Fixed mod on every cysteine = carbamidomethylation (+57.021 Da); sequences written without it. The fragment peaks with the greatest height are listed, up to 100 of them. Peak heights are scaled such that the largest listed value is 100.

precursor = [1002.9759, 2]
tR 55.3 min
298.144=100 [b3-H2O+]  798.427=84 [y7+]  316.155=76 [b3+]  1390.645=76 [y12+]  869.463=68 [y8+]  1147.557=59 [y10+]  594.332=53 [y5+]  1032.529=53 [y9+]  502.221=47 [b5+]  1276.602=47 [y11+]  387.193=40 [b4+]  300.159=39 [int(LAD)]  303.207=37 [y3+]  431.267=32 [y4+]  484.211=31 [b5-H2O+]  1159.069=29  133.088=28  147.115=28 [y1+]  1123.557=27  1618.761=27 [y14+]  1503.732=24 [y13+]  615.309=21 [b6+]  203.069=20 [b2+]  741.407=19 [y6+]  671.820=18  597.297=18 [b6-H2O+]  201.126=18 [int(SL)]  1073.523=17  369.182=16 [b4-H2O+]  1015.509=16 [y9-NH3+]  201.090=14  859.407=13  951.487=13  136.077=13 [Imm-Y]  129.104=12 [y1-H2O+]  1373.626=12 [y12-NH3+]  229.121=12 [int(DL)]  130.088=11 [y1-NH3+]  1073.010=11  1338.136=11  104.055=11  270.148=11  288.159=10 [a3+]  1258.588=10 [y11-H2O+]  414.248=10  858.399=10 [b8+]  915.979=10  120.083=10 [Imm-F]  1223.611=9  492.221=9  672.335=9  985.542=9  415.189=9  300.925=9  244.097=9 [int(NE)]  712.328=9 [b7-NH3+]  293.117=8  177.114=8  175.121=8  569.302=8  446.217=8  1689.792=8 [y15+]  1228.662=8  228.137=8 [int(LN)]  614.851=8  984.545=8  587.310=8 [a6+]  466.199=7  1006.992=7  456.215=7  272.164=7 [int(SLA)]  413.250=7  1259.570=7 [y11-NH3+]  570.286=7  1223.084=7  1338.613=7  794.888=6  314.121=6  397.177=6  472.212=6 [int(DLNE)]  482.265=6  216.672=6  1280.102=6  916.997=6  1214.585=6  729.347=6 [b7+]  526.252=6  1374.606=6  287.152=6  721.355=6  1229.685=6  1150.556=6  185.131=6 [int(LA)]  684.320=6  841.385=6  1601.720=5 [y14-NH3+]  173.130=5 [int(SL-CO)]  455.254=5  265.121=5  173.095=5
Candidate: DSLADLNEDYAGFYQGVK
Probability: 99%
Formula: C89H129N21O32 | Monoisotopic mass: 2003.9113 Da | Mass error: +13.0 ppm | Explained intensity: 71% | Neutral mass: 2003.937 Da

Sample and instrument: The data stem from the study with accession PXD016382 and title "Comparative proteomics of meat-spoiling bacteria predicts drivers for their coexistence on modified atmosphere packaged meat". Five meat-spoiling bacteria (Brochothrix thermosphacta and four lactic acid bacteria of the genera Carnobacterium and Leuconostoc) were grown in a meat simulation medium under constant aeration with air, 100% N2, 30% CO2/70% O2 or 30% CO2/70% N2. The study asks how oxygen and carbon dioxide reshape each species' proteome, using label-free quantitative proteomics of exponential-phase cells from triplicate cultures. The sample: material: bacterial cells; medium: meat simulation medium; time: exponential growth phase. Protease: trypsin. MS instrument: Q Exactive HF-X | fragmentation: HCD.